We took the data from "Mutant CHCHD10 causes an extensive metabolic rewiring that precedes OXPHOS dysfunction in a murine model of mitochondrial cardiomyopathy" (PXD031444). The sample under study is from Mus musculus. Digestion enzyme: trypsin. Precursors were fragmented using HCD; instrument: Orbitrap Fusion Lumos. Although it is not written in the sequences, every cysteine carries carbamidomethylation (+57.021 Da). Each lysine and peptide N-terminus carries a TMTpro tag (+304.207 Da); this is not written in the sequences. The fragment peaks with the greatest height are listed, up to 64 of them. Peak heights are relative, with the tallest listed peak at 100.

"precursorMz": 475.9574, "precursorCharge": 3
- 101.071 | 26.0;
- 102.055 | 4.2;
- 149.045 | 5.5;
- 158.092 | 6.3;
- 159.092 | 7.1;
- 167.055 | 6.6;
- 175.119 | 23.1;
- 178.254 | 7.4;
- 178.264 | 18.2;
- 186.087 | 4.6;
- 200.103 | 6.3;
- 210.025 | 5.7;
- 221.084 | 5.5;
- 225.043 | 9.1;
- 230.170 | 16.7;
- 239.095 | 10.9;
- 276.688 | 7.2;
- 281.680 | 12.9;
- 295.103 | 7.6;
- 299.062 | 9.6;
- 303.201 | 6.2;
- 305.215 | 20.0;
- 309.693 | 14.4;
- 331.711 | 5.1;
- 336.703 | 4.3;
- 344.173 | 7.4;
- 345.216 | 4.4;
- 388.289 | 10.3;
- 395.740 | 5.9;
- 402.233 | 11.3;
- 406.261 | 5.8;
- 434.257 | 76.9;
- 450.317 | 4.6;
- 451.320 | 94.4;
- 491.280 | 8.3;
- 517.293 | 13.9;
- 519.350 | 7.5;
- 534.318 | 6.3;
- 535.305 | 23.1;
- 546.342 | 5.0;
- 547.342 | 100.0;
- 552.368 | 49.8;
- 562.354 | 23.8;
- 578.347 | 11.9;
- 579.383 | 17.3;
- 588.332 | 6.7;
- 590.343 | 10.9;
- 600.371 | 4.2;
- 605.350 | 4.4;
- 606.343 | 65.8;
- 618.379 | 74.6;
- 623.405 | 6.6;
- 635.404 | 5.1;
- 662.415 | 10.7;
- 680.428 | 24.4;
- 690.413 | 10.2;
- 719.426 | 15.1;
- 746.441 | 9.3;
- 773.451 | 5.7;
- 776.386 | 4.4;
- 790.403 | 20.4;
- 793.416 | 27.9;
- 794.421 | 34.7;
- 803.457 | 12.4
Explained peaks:
| m/z | ion |
|---|---|
| 451.320 | y1 |
| 552.368 | y2 |
| 276.688 | y2 2+ |
| 623.405 | y3 |
| 680.428 | y4 |
| 434.257 | b1 |
| 547.342 | b2 |
| 618.379 | b3 |
| 746.441 | b4 |
| 803.457 | b5 |
| 303.201 | y3-H2O 2+ |
| 662.415 | y4-H2O |
| 331.711 | y4-H2O 2+ |
| 395.740 | y5-H2O 2+ |
| 600.371 | b3-H2O |
| 406.261 | a1 |
| 519.350 | a2 |
| 158.092 | int. QG-CO |
| 186.087 | int. QG |
| 200.103 | int. AQ |
| 101.071 | imm. Q |
| 102.055 | imm. E |
| 305.215 | whole tag |
Assignment: ELAQGATK [0.99]
Mods: only the fixed ones; Theoretical neutral mass: 1424.8484 Da; Cleavages seen: 7 of 7; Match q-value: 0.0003; From protein: Laminin subunit alpha-2 (Lama2, Q60675); Protein's organism: Mus musculus; Observed mass: 1424.850 Da; Stretches of unproven order: none